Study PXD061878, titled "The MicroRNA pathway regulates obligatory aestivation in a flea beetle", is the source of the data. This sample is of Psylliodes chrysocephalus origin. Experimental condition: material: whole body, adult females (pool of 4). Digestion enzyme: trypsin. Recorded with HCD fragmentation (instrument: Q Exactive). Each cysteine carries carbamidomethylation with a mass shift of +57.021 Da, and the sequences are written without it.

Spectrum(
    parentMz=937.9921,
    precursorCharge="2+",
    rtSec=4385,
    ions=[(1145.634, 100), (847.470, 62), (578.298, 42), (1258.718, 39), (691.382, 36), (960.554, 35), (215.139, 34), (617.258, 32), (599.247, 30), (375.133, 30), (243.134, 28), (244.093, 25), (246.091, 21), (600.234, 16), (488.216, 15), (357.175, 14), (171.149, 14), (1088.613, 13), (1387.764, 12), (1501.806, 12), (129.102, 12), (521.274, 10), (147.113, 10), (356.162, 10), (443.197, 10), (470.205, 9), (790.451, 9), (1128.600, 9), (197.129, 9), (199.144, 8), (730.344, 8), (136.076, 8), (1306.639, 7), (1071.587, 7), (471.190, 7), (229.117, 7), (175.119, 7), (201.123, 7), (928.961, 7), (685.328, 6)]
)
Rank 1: EIMNEIGQLGVLGCTLK, 0.99
Molecular formula: C80H139N21O26S2; Matched intensity: 89%; Cleavages seen: 13 of 16; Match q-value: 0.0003; From protein: glutaryl-CoA dehydrogenase (ETF) (PSYICH_LOCUS12189, A0A9P0D6V2); Protein's organism: Psylliodes chrysocephalus
Peak labels: y1-H2O = 129.102 | y1 = 147.113 | a2 = 215.139 | b2 = 243.134 | int(NE) = 244.093 | int(MN) = 246.091 | b3-H2O = 356.162 | int(NEI) = 357.175 | int(MNE) = 375.133 | b4-H2O = 470.205 | b4-NH3 = 471.190 | b4 = 488.216 | y4 = 521.274 | y5 = 578.298 | b5-H2O = 599.247 | b5-NH3 = 600.234 | b5 = 617.258 | y6 = 691.382 | b6 = 730.344 | y7 = 790.451 | y8 = 847.470 | y9 = 960.554 | y10-NH3 = 1071.587 | y10 = 1088.613 | y11-NH3 = 1128.600 | y11 = 1145.634 | y12 = 1258.718 | y13 = 1387.764 | y14 = 1501.806